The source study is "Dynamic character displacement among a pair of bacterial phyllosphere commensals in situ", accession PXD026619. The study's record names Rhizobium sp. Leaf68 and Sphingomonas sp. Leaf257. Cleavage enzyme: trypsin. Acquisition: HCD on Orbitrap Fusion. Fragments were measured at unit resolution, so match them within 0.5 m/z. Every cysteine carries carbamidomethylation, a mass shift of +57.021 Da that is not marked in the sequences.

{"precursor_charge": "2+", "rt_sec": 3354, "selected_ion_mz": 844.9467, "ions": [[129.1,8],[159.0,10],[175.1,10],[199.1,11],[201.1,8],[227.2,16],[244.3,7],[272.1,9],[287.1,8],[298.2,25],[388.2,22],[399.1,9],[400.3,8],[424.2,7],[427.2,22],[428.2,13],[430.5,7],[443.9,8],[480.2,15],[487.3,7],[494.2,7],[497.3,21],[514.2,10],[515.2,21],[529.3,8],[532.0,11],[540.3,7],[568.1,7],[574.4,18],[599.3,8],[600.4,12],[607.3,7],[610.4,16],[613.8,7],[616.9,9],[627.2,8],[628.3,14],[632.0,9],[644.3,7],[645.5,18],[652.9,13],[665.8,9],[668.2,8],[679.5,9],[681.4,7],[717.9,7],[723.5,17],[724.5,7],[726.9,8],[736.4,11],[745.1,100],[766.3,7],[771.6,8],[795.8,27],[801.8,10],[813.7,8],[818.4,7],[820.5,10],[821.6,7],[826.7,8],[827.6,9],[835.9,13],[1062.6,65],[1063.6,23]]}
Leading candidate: LSPEAEPEIFATTKR
Reliability: 99%
Also possible: none
Calculated monoisotopic mass: 1687.8781 Da; Intensity explained: 42%; Bonds covered: 6 of 14; Protein match: Phosphoenolpyruvate carboxykinase (ATP) (pckA, A0ABU5LL47); Measured neutral mass: 1687.879 Da
Peak identities: {"y1": 175.1, "b2": 201.1, "b3": 298.2, "a4": 399.1, "b4": 427.2, "b5-H2O": 480.2, "y4-H2O": 487.3, "y9 2+": 532.0, "a6": 599.3, "b6": 627.2, "y11 2+": 632.0, "y6": 723.5, "y13 2+": 745.1, "y7-H2O": 818.4, "prec-H2O 2+": 835.9, "y9": 1062.6, "y9 M+1": 1063.6}